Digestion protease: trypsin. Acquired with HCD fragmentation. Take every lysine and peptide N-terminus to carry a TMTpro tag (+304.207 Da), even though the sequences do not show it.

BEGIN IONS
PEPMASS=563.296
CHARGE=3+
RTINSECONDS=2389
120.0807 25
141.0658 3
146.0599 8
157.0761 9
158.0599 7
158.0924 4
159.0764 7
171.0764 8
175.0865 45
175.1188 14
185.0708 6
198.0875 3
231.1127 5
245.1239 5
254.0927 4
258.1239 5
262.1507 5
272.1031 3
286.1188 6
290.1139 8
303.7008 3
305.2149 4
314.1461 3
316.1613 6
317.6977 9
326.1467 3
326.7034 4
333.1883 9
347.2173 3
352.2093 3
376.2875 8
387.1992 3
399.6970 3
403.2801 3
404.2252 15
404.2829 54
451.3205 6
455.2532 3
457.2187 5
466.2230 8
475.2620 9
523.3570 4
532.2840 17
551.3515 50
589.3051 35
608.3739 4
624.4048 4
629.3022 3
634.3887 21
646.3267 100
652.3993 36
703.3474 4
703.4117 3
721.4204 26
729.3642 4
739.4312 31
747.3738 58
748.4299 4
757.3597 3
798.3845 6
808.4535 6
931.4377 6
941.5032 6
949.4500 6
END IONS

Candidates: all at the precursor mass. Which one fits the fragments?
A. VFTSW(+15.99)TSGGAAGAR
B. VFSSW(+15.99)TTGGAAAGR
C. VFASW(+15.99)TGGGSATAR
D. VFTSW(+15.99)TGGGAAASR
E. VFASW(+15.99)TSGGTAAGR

D (VFTSW(+15.99)TGGGAAASR). Matched b and y ions: 9 for A, 3 for B, 3 for C, 15 for D and 6 for E.

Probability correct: 0.90
Interpreted peaks:
* 175.12 = y1
* 262.15 = y2
* 333.19 = y3
* 404.23 = y4
* 475.26 = y5
* 532.28 = y6
* 589.31 = y7
* 646.33 = y8
* 747.37 = y9
* 949.45 = y10
* 404.28 = b1
* 551.35 = b2
* 652.40 = b3
* 739.43 = b4
* 941.50 = b5
* 158.09 = y1-NH3
* 245.12 = y2-NH3
* 316.16 = y3-NH3
* 387.20 = y4-NH3
* 629.30 = y8-NH3
* 729.36 = y9-H2O
* 931.44 = y10-H2O
* 466.22 = y10-H2O 2+
* 634.39 = b3-H2O
* 721.42 = b4-H2O
* 376.29 = a1
* 523.36 = a2
* 624.40 = a3
* 141.07 = int(TG-H2O)
* 159.08 = int(TG)
* 272.10 = int(SW(+15.99)-H2O)
* 290.11 = int(SW(+15.99))
* 120.08 = F immonium
* 305.21 = intact tag